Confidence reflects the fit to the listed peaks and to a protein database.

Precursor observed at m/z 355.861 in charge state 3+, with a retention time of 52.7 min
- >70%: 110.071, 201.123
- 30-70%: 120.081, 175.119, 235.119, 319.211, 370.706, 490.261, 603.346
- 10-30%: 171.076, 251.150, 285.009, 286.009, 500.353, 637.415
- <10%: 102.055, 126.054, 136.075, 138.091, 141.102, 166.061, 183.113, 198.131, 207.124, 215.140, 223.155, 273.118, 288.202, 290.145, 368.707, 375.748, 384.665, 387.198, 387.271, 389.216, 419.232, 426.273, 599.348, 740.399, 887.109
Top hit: DLPHITVDR (almost certain, 99%)
Modifications: none
Elemental formula: C46H76N14O15
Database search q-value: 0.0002
Protein match: Matrilysin (MMP7, P09237)
Location: 119-127
Protein's organism: Homo sapiens
Order taken from the database: D1-L2
Peak annotations: 201.123: a2 | 110.071: immonium H | 603.346: y5 | 235.119: int PH | 370.706: y6++ | 175.119: y1 | 490.261: y4 | 251.150: int HI | 207.124: int PH-CO | 223.155: int HI-CO | 740.399: y6 | 419.232: y7++ | 215.140: int IT | 290.145: y2 | 389.216: y3 | 273.118: y2-NH3

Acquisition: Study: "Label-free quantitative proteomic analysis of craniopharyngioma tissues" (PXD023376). Species sampled: Homo sapiens. Sample conditions: material: tumor tissue; clinical group: adamantinomatous craniopharyngioma. The proteins were cleaved with trypsin. How were the spectra acquired? On Q Exactive Plus, using HCD.